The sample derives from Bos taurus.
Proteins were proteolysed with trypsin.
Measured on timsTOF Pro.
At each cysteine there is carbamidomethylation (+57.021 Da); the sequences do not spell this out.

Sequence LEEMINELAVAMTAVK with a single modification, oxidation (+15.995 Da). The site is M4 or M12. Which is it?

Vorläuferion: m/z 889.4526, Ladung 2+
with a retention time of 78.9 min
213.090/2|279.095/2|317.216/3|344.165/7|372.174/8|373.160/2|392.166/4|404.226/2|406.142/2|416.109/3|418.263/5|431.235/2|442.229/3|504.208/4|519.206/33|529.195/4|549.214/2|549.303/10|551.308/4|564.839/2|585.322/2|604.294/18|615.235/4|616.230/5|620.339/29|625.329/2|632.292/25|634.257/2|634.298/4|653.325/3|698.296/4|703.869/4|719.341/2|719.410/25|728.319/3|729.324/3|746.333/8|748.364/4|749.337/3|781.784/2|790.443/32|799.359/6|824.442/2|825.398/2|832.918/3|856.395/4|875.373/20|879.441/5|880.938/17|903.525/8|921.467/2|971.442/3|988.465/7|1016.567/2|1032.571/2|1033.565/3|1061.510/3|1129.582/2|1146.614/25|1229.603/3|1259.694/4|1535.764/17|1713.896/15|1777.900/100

The signal assigned to b4 at 519.206, y6 at 620.339 and y8 at 790.443 is compatible with M4 and not with M12. Site assignment: M4 (LEEM(+15.99)INELAVAMTAVK).

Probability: 99%
Annotation: 317.216 [y3]; 372.174 [b3]; 418.263 [y4]; 504.208 [EM(+15.99)IN internal]; 519.206 [b4]; 549.303 [y5]; 604.294 [a5]; 620.339 [y6]; 632.292 [b5]; 703.869 [y13^2+]; 719.410 [y7]; 728.319 [b6-H2O]; 746.333 [b6]; 790.443 [y8]; 832.918 [y15^2+]; 875.373 [b7]; 880.938 [parent-NH3^2+]; 903.525 [y9]; 971.442 [b8-NH3]; 988.465 [b8]; 1032.571 [y10]; 1033.565 [y10 M+1]; 1129.582 [y11-NH3]; 1146.614 [y11]; 1229.603 [b11]; 1259.694 [y12]; 1535.764 [y14]; 1777.900 [parent]